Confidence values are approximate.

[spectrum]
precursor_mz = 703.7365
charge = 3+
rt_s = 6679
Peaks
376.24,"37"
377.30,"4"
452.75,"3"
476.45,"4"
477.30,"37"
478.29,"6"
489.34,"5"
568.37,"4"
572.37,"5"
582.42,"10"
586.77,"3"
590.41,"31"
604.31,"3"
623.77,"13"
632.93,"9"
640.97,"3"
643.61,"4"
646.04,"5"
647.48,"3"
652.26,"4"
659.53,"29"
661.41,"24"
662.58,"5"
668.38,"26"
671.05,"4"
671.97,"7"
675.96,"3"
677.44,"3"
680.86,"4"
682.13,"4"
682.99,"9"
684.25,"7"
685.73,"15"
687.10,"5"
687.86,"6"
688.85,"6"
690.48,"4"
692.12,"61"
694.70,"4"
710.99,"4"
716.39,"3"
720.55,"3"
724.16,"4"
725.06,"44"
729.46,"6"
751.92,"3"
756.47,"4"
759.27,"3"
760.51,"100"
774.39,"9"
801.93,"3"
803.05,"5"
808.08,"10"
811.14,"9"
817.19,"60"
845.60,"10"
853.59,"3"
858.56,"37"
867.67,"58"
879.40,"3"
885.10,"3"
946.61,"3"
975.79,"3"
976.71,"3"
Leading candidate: [TMT6plex]-YAHMINGFTALALTK[TMT6plex]
Probability correct: 99%
Modifications: a TMT 6/10/11-plex tag on the N-terminus and a TMT 6/10/11-plex tag on K15
Chemical formula: C92[13C]8H159N21[15N]2O24S
Precursor mass error: +0.9 ppm
Share of listed intensity explained: 66%
Protein: Adenylosuccinate synthetase isozyme 2 (ADSS2, P30520)
Residues: 348-362
Protein's organism: Homo sapiens
Neutral mass: 2108.188 Da
Peak labels: y1 (376.24), y1 M+1 (377.30), y2 (477.30), y2 M+1 (478.29), y3-H2O (572.37), b8++ (582.42), y3 (590.41), b9-H2O++ or y10-H2O++ (623.77), b9++ or y10++ (632.93), b10-H2O++ (659.53), y4 (661.41), y4 M+1 (662.58), b10++ (668.38), b11++ (725.06), y5-H2O (756.47), b12++ (760.51), y5 (774.39), b13-H2O++ (808.08), b13++ (817.19), y6 (845.60), b14++ (867.67), y7 (946.61)

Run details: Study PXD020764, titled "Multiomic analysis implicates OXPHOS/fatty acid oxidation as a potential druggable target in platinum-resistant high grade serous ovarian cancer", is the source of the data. The sample was taken from Homo sapiens. Recorded for this sample: material: cells; health: high grade serous ovarian cancer; extract: acetyl-lysine peptide enrichment (acetylome); multiplexed conditions: cell line pairs (platinum-sensitive and resistant), carboplatin 8 h, 24 h or vehicle, plus bridge channel. Proteins were digested with trypsin. Spectra were acquired by CID fragmentation; the instrument was Orbitrap Fusion. Low-resolution MS/MS; allow 0.5 m/z on fragment masses.